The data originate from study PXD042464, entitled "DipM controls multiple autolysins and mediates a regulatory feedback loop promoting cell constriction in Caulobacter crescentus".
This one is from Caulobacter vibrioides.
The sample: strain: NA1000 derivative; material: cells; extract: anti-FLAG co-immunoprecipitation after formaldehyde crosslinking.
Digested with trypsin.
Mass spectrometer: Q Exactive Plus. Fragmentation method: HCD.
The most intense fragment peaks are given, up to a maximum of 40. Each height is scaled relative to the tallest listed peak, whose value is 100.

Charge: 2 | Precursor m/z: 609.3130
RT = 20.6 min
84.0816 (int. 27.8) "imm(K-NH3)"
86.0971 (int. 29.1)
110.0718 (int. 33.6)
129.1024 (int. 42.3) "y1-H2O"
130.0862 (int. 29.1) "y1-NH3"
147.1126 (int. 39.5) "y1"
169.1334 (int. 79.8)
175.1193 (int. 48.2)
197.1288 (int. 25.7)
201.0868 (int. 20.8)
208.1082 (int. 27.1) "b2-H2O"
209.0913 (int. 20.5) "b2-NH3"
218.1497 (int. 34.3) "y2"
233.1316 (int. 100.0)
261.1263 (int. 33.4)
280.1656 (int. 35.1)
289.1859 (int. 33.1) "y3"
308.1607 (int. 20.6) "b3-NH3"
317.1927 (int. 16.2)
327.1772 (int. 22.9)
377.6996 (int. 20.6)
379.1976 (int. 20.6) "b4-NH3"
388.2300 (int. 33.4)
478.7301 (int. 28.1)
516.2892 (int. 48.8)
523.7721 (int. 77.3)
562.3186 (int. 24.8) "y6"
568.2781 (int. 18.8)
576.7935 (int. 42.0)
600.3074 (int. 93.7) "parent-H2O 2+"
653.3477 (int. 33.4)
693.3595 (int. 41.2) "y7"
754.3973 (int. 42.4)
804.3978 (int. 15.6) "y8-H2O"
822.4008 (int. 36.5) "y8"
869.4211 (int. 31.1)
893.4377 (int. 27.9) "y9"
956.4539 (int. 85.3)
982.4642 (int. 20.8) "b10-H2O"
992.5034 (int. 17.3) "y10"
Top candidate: QPVAEMSSVAAK
Match confidence: 99%
Not ruled out: none
Calculated monoisotopic mass: 1216.6122 Da
Explained intensity: 39%
Cleavages seen: 8 of 11
Protein: SalR-family ligand-binding transcriptional regulator (CCNA_02401, A0A0H3CAD0)
Taxon: Caulobacter vibrioides
Observed mass: 1216.611 Da